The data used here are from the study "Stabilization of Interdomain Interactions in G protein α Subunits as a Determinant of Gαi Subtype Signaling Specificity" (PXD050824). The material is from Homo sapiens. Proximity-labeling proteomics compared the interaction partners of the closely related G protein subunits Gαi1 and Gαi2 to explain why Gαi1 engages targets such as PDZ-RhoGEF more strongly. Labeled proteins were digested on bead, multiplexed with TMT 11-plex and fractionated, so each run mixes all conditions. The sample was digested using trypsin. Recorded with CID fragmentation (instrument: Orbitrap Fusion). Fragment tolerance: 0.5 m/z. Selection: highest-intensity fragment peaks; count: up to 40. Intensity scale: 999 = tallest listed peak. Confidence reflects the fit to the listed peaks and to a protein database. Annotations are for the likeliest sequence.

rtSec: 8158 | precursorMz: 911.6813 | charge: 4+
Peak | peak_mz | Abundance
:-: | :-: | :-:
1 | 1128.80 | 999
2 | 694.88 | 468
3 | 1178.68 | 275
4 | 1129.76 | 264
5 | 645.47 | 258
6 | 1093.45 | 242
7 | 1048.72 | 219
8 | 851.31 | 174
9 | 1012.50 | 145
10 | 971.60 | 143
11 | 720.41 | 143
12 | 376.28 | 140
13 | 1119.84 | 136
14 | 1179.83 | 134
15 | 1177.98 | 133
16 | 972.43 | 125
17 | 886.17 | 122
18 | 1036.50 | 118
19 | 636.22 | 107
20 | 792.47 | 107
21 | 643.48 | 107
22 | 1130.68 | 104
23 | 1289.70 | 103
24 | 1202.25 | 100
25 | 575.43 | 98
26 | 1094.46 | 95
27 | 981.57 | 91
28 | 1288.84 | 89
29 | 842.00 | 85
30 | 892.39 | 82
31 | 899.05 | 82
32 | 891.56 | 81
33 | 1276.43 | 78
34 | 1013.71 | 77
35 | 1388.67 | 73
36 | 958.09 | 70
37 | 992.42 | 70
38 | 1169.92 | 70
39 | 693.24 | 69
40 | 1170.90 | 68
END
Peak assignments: 376.28: y1 +K(tmt), 575.43: y3 +AQ, 792.47: y5 +GC(cam), 1012.50: y7 +GY, 643.48: y9++ +SW, 693.24: y10++ +V, 842.00: y13++ +QGI, 1048.72: y17++, 1128.80: y18++ +C(cam), 1177.98: y19++ +V, 1276.43: y21++ +PV, 720.41: b4, 892.39: b6 +GD, 1036.50: b8 +SG, 1093.45: b9 +G, 1289.70: b11 +PV, 645.47: b11++, 1388.67: b12 +V, 694.88: b12++, 981.57: b17++, 1094.46: b9 isotope
Best hit: (tmt)-DSC(cam)QGDSGGPVVC(cam)N(deam)GQLQGIVSWGYGC(cam)AQK(tmt)
How sure: 0.75